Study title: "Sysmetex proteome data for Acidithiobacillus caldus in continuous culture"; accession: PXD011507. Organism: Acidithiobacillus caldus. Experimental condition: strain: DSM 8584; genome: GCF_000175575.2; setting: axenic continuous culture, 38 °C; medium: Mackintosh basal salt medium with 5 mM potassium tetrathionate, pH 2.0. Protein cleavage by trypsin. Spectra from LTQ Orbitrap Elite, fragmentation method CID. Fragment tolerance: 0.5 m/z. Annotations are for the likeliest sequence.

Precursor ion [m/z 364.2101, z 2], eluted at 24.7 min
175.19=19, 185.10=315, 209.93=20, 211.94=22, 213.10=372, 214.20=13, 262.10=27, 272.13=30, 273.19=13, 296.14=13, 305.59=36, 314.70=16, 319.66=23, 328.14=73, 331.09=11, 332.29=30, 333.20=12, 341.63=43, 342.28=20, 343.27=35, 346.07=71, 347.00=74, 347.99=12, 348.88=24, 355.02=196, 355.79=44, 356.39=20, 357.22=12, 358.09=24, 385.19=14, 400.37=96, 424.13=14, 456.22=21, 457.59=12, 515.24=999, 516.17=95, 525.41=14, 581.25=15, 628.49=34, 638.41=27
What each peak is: {"272.13": "y2 +PR", "343.27": "y3 +A", "400.37": "y4 +G", "515.24": "y5 +D", "213.10": "b2 +VL", "328.14": "b3 +D", "456.22": "b5 +GA", "185.10": "a2", "355.02": "precursor-H2O++", "516.17": "y5 13C"}
Putative IDs:
1. VLDGAPR 0.99
PTMs: none; Precursor mass error: +4.4 ppm; Neutral mass: 726.406 Da; Order not shown by the fragments: V1-L2, P6-R7